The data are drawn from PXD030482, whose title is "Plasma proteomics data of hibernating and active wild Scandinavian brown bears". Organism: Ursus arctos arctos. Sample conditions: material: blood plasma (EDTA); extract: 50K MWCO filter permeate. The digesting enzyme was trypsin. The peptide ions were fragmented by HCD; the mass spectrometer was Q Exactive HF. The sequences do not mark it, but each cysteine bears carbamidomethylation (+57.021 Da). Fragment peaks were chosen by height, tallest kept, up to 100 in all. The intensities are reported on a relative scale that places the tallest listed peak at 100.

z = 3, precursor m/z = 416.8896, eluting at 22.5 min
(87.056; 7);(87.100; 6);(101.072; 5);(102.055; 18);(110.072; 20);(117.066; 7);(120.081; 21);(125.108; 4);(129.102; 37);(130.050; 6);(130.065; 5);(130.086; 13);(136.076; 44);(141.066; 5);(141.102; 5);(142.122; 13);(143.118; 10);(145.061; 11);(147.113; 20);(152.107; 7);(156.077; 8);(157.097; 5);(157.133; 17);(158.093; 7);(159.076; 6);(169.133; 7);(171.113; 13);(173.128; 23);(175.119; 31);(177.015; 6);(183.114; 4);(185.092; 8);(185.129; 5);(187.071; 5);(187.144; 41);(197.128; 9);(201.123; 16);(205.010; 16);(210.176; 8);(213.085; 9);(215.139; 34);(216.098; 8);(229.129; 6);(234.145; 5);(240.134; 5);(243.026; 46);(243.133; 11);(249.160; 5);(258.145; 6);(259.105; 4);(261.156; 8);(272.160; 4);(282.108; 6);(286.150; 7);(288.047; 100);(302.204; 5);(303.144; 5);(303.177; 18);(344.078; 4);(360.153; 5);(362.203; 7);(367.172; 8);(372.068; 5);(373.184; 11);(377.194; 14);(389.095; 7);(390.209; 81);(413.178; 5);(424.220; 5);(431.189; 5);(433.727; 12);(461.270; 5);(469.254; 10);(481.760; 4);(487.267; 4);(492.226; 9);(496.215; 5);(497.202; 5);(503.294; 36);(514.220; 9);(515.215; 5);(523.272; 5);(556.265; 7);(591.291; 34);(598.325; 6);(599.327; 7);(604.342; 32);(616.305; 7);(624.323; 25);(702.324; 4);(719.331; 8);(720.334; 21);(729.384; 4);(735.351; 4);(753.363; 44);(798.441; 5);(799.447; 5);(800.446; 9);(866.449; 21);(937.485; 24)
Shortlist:
  SGNTATLTISGAR (prob. 0.99)
Modified residues: none
Backbone bonds with an ion: 9 of 12
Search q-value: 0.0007
Fragment assignments: 390.209 y4 | 503.294 y5 | 604.342 y6 | 175.119 y1 | 303.177 y3 | 373.184 y4-NH3 | 145.061 b2 | 514.220 b6-H2O | 216.098 int(SGA) | 117.066 a2 | 158.093 y1-NH3 | 87.056 imm N | 286.150 y3-NH3 | 229.129 y2-NH3 | 258.145 int(ISG) | 240.134 int(ISG-H2O) | 431.189 b5 | 413.178 b5-H2O | 515.215 b6-NH3 | 360.153 b4 | 259.105 b3 | 487.267 y10-NH3++
Likely also present: LTVAIETRPGGH/3 at m/z 417.57, with 156.077 y1 | 215.139 b2 | 367.172 y4 | 523.272 y5 | 624.323 y6 | 753.363 y7 | 866.449 y8 | 937.485 y9